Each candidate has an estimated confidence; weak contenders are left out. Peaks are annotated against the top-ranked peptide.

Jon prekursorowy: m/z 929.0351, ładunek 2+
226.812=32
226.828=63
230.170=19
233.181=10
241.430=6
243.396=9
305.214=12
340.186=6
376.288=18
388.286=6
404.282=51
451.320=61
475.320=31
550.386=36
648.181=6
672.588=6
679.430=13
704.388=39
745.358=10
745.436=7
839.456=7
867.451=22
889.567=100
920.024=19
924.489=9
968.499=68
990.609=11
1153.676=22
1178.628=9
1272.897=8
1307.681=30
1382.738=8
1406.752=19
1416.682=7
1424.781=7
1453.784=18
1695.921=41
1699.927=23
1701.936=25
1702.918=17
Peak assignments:
305.21 → whole tag
340.19 → internal-PLE
376.29 → a1
404.28 → b1
451.32 → y1
475.32 → b2
550.39 → y2
679.43 → y3
704.39 → b5
839.46 → a6
867.45 → b6
889.57 → y5
920.02 → prec-H2O²⁺
968.50 → b7
990.61 → y6
1153.68 → y7
1178.63 → b9
1307.68 → b10
1382.74 → y10
1406.75 → b11
1453.78 → y11
Top candidate: [TMTpro]-VAGGDYTPLEVK[TMTpro] (0.99)
Modifications: a TMTpro tag on the N-terminus and a TMTpro tag on K12
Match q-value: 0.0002
Source protein: histidine kinase (ntrY, Q6MIW0)
Location: 344-355
Precursor neutral mass: 1856.056 Da
Order taken from the database: G3-D5, P8-L9

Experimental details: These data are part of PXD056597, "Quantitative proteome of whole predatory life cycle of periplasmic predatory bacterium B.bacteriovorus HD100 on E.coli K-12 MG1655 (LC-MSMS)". Species: Bdellovibrio bacteriovorus HD100. Conditions of this sample: strain: HD100 and K-12 MG1655; material: cell pellet; genotype: wild type; medium: Ca/HEPES buffer. Cleaved with trypsin. MS/MS acquired on Orbitrap Fusion Lumos.